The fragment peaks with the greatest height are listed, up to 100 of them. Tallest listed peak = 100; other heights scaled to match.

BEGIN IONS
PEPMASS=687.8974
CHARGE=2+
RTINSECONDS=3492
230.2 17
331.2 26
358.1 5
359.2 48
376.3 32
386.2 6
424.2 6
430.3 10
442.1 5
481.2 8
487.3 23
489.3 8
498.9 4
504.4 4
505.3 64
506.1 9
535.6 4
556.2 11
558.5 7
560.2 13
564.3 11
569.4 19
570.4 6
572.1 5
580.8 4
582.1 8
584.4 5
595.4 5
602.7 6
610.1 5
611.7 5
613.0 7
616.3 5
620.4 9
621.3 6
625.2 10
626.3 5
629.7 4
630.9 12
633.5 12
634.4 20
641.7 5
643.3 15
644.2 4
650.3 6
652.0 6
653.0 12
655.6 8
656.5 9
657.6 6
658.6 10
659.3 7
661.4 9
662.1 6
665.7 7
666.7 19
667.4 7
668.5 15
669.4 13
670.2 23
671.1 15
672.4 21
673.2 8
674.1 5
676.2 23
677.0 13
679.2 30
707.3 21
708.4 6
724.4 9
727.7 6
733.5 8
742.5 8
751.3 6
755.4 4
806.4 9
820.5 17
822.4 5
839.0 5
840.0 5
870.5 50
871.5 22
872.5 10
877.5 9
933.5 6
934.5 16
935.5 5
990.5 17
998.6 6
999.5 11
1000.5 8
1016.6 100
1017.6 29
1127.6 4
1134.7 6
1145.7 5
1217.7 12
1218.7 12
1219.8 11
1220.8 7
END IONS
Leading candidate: [TMT6plex]-EPLVSDEK[TMT6plex] (high)
Mods: a TMT 6/10/11-plex tag on the N-terminus and a TMT 6/10/11-plex tag on K8
Formula: C55[13C]8H105N11[15N]2O20
Calculated mass: 1373.7808 Da
Explained intensity: 42%
From protein: Dual specificity protein kinase TTK (TTK, P33981)
Species: Homo sapiens
Measured neutral mass: 1373.780 Da
Peaks accounted for:
y1	376.3
y2	505.3
y3	620.4
y4	707.3
y5	806.4
y7	1016.6
b1	359.2
b3	569.4
b4	668.5
b5	755.4
b6	870.5
b7	999.5
y7-H2O	998.6
a1	331.2
p-H2O²⁺	679.2
b3 iso1	570.4
y4 iso1	708.4
b6 iso1	871.5
b7 iso1	1000.5
y7 iso1	1017.6

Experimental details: Species of origin: Homo sapiens. Sample conditions: strain: SH-SY5Y; material: cell lysate; extract: streptavidin enrichment of probe-labelled proteins. For digestion, trypsin was used. Instrument = Orbitrap Fusion Lumos; fragmentation = CID. Fragment masses are of low resolution, good to about 0.5 m/z.